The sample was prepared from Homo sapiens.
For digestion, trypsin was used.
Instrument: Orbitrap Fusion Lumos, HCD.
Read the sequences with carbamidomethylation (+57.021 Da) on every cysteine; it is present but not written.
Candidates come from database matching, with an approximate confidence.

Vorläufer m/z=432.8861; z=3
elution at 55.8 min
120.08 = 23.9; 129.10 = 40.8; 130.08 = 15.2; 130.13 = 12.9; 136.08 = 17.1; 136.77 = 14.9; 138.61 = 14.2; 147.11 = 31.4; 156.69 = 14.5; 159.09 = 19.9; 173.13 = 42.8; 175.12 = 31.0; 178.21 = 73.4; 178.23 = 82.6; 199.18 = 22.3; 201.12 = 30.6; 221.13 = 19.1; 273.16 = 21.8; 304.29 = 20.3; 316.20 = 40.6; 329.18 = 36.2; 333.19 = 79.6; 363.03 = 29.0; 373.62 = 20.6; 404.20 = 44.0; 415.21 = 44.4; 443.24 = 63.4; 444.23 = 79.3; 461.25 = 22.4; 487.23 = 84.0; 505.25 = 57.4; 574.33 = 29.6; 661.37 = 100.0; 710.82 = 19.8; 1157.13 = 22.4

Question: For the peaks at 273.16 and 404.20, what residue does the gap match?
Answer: With a residue mass of 131.04, methionine (M) matches the gap of 131.04.

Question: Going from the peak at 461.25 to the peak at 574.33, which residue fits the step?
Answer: The observed gap, 113.08, agrees with the residue mass of leucine or isoleucine (L/I), 113.08.

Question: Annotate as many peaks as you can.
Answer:
ion	m/z
y1-H2O	129.10
y1-NH3	130.08
y1	147.11
Imm-W	159.09
internal SI-CO	173.13
internal SI	201.12
b3	273.16
internal SIQ	329.18
y2	333.19
b4	404.20
y3-H2O	443.24
y3-NH3	444.23
y3	461.25
b5-H2O	487.23
b5	505.25
y4	574.33
y5	661.37

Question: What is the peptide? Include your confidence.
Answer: {"KGSMTMSIQWK": "confident, 99%"}

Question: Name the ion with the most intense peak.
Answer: The peak at m/z 661.37 belongs to y5, i.e. the last 5 residues (SIQWK), charge 1+.

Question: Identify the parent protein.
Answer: Monofunctional C1-tetrahydrofolate synthase, mitochondrial (MTHFD1L, Q6UB35), residues 243 to 253.

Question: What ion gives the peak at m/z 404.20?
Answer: The peak at m/z 404.20 is the ion b4, which here means the first 4 residues (KGSM), charge 1+.